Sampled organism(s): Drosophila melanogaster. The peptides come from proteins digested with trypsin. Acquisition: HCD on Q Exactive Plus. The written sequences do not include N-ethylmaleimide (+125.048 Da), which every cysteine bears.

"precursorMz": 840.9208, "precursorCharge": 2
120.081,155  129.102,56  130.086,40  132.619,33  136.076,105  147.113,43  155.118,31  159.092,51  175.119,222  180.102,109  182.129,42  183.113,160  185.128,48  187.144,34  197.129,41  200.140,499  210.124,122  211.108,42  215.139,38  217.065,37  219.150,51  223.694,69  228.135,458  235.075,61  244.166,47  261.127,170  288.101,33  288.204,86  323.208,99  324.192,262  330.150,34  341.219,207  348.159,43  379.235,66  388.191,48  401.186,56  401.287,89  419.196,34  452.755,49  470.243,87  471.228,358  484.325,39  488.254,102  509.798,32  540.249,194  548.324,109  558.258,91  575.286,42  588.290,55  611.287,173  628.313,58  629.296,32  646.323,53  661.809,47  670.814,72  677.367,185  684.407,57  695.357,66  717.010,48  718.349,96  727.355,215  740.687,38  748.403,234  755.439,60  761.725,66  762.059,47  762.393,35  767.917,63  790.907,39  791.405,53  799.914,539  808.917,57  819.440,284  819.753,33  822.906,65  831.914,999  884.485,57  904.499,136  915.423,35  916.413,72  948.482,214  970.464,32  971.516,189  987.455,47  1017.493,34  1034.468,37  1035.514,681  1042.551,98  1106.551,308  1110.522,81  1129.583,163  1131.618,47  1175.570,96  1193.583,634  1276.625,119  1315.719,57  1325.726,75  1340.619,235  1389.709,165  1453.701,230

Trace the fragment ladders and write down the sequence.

The 2+ precursor ion, m/z 840.9208, has neutral mass 1679.827 Da.

y series from the C-terminal end, starting value H2O + H+ (19.018):
y1 175.119: +156.101 = R
y2 288.204: +113.085 = L/I
y3 401.287: +113.083 = L/I
y4 548.324: +147.037 = M(+15.99)
y5 677.367: +129.043 = E
y6 748.403: +71.036 = A
y7 819.440: +71.037 = A
y8 948.482: +129.042 = E
y9 1035.514: +87.032 = S
y10 1106.551: +71.037 = A
y11 1193.583: +87.032 = S
y12 1340.619: +147.036 = M(+15.99)
y13 1453.701: +113.082 = L/I
End of the y ladder to MH+: 227.13 = a gap (could be A + R, or L/I + N, or Q + V, in either order)

The b-ion series, read from the N-terminus, with a start of 1.007 (one proton):
b2 228.135: +227.128 = a gap (could be A + R, or L/I + N, or Q + V, in either order)
b3 341.219: +113.084 = L/I
b4 488.254: +147.035 = M(+15.99)
b5 575.286: +87.032 = S
b6 646.323: +71.037 = A

Reading, N- to C-terminus: (227.128 Da)LM[Oxidation]SASEAAEM[Oxidation]LLR (unresolved stretches are given as masses). L is written for L/I.

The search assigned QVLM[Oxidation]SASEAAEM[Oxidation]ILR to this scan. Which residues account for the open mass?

The gap of 227.128 is QV, calculated 227.127.
The peptide's calculated mass is 1679.822 Da.

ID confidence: almost certain, 99%
Assignments: 175.119 = y1; 288.204 = y2; 401.287 = y3; 548.324 = y4; 677.367 = y5; 748.403 = y6; 819.440 = y7; 948.482 = y8; 1035.514 = y9; 1106.551 = y10; 1193.583 = y11; 1340.619 = y12; 670.814 = y12(2+); 1453.701 = y13; 727.355 = y13(2+); 228.135 = b2; 341.219 = b3; 488.254 = b4; 575.286 = b5; 646.323 = b6; 484.325 = y4-CH4SO; 684.407 = y6-CH4SO; 755.439 = y7-CH4SO; 884.485 = y8-CH4SO; 971.516 = y9-CH4SO; 1042.551 = y10-CH4SO; 1129.583 = y11-CH4SO; 1175.570 = y11-H2O; 588.290 = y11-H2O(2+); 1276.625 = y12-CH4SO; 661.809 = y12-H2O(2+); 1389.709 = y13-CH4SO; 695.357 = y13-CH4SO(2+); 718.349 = y13-H2O(2+); 210.124 = b2-H2O; 211.108 = b2-NH3; 323.208 = b3-H2O; 324.192 = b3-NH3; 470.243 = b4-H2O; 471.228 = b4-NH3; 558.258 = b5-NH3; 628.313 = b6-H2O; 629.296 = b6-NH3; 915.423 = b9-H2O; 916.413 = b9-NH3; 987.455 = b10-NH3; 200.140 = a2; 808.917 = prec-CH4SO(2+); 831.914 = prec-H2O(2+); 217.065 = internal-M[Oxidation]S-H2O; 235.075 = internal-M[Oxidation]S; 261.127 = internal-LM[Oxidation]; 330.150 = internal-LM[Oxidation]S-H2O; 348.159 = internal-LM[Oxidation]S; 419.196 = internal-LM[Oxidation]SA